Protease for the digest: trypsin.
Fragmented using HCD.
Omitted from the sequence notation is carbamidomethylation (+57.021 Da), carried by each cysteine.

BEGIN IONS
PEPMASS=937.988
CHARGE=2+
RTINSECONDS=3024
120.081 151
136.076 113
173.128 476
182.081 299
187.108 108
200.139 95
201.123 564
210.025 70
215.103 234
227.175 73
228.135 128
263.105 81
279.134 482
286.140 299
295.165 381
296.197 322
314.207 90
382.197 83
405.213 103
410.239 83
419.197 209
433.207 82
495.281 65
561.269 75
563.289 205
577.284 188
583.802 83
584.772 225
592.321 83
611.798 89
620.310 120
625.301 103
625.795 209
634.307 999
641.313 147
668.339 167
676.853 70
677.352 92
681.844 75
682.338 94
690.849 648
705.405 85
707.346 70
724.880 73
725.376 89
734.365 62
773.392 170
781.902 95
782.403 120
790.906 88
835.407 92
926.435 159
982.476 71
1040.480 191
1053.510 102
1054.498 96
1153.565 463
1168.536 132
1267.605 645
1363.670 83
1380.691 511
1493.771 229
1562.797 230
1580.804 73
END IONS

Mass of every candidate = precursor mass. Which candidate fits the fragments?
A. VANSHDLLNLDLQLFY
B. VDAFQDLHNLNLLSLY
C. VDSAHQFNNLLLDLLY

Option B, VDAFQDLHNLNLLSLY.

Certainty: 99%
Peak labels: {"y1": 182.081, "y2": 295.165, "y3": 382.197, "y4": 495.281, "b2": 215.103, "b3": 286.140, "b4": 433.207, "b5": 561.269, "b8": 926.435, "b9": 1040.480, "b10": 1153.565, "b10++": 577.284, "b11": 1267.605, "b11++": 634.307, "b12": 1380.691, "b12++": 690.849, "b13": 1493.771, "b14": 1580.804, "b14++": 790.906, "b11-H2O++": 625.301, "b11-NH3++": 625.795, "b12-NH3": 1363.670, "b12-H2O++": 681.844, "b12-NH3++": 682.338, "b14-H2O": 1562.797, "b14-H2O++": 781.902, "a2": 187.108, "a4": 405.213, "internal LS-CO": 173.128, "internal NL-CO": 200.139, "internal LS": 201.123, "internal LL": 227.175, "internal NL": 228.135, "internal LLS-H2O": 296.197, "internal LLS": 314.207, "imm. F": 120.081, "imm. Y": 136.076, "b14-H2O++ M+1": 782.403}